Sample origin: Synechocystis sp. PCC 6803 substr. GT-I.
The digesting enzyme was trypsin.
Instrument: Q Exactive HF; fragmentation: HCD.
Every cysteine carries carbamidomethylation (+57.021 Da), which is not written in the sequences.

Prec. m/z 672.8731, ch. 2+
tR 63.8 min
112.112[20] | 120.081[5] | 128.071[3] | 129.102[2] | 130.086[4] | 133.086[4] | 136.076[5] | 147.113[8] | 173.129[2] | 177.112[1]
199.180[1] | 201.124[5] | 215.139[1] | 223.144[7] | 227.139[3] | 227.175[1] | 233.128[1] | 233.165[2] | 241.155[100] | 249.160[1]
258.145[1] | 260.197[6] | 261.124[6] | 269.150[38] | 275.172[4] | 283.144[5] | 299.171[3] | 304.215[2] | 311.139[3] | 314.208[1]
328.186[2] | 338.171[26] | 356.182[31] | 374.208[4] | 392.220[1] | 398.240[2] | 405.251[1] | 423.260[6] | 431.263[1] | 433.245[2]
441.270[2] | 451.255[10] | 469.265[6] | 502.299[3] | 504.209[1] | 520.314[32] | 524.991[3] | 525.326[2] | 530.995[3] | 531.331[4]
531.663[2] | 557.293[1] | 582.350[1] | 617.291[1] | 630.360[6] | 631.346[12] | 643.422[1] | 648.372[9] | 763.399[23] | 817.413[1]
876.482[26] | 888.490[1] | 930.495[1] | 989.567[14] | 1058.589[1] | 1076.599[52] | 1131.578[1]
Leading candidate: [Delta:H(2)C(2)]-ELSLLDQPYIK (confidence 85%); something unlisted (confidence 15%)
Explained intensity: 82%
Bond coverage: 9 of 10
Protein's organism: Synechocystis sp.
Neutral mass: 1343.732 Da
Order not shown by the fragments: E1-L2
Peak labels:
241.155 a2
1076.599 y9
269.150 b2
520.314 y4
356.182 b3
338.171 b3-H2O
876.482 y7
763.399 y6
989.567 y8
631.346 y5-NH3
451.255 b4-H2O
648.372 y5
147.113 y1
261.124 internal PY
469.265 b4
260.197 y2
423.260 y3
136.076 imm Y
201.124 internal LS
130.086 y1-NH3
374.208 internal PYI
128.071 a1
502.299 y4-H2O
441.270 a4
173.129 internal LS-CO
328.186 a3
129.102 y1-H2O
1058.589 y9-H2O
504.209 internal DQPY
227.175 internal LL
405.251 y3-H2O
233.128 internal PY-CO
582.350 b5
314.208 internal LSL
199.180 internal LL-CO